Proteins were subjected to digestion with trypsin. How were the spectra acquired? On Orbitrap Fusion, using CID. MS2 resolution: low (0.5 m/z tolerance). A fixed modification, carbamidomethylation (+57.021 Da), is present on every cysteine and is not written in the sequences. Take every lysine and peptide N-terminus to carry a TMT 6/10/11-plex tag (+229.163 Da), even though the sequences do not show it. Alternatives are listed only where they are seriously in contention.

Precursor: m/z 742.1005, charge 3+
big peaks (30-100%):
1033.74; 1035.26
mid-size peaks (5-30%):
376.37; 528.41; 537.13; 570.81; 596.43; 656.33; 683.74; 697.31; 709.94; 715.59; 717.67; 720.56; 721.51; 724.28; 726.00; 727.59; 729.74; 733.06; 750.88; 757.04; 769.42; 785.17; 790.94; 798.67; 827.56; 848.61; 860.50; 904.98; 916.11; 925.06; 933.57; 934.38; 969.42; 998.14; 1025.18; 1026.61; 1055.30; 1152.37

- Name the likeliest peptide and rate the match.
  1. GAGLQLFRPSGITTGYK	99%

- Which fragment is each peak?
  y1	376.37
b8++	537.13
y3	596.43
b5	656.33
y4	697.31
b6	769.42
y12++	785.17
y5	798.67
b16-H2O++	916.11
b16++ or y15-H2O++	925.06
y16++	969.42

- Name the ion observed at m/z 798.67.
  Ion: y5. m/z: 798.67. Corresponds to the last 5 residues (TTGYK), charge 1+.

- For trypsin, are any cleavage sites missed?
  None.